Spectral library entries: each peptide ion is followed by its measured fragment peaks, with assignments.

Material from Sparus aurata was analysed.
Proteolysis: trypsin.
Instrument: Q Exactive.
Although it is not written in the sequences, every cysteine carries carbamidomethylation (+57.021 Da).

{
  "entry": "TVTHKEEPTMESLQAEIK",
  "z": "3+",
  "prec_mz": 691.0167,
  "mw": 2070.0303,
  "data": [[147.112, 26, "y1"], [171.112, 8], [173.055, 11], [173.128, 100, "a2"], [175.118, 15], [181.096, 8], [184.107, 11], [185.091, 11], [199.070, 9], [199.107, 10], [201.122, 39, "b2"], [202.117, 7], [212.102, 13], [213.086, 8], [215.138, 6], [217.081, 8], [229.117, 8], [230.112, 9], [231.097, 6], [232.110, 6], [233.094, 6], [239.112, 18], [260.195, 22, "y2"], [261.089, 6], [268.091, 14], [278.112, 6], [286.102, 25], [290.079, 8], [291.165, 10], [293.112, 10], [302.097, 6], [304.112, 5], [330.144, 6, "PTM internal"], [371.227, 8, "y3-H2O"], [376.148, 6], [385.169, 17], [389.236, 6, "y3"], [402.244, 13], [403.177, 7], [406.191, 8], [439.228, 6, "b4"], [460.274, 17, "y4"], [461.733, 6, "b8++"], [477.228, 10], [503.250, 10, "b9-H2O++"], [512.260, 11, "b9++"], [517.270, 13], [529.261, 6], [539.776, 9], [548.769, 8], [571.307, 7, "y5-NH3"], [588.332, 18, "y5"], [590.309, 11], [591.315, 11], [620.851, 5], [624.319, 5], [625.287, 12], [633.858, 18], [638.251, 7], [642.295, 9, "b11++"], [642.864, 9], [646.312, 29], [673.319, 9], [682.324, 37], [685.350, 7], [696.366, 7, "b6"], [701.416, 15, "y6"], [703.294, 7], [719.352, 13], [720.356, 18], [722.345, 7], [759.395, 21], [767.294, 16], [788.446, 47, "y7"], [802.362, 13], [807.391, 6, "b7-H2O"], [816.909, 7, "y14++"], [818.420, 20], [819.423, 35], [823.389, 6], [825.407, 20, "b7"], [860.442, 36], [866.362, 24], [899.481, 7, "y8-H2O"], [915.448, 18], [917.489, 52, "y8"], [926.456, 14], [935.962, 16, "y16++"], [971.478, 7], [979.446, 24], [989.485, 23], [1005.500, 9, "b9-H2O"], [1023.506, 7, "b9"], [1032.535, 6], [1048.530, 24, "y9"], [1078.520, 8], [1096.527, 12], [1149.580, 8, "y10"], [1152.550, 30], [1246.629, 11, "y11"]]
}
ID confidence: firm, 99%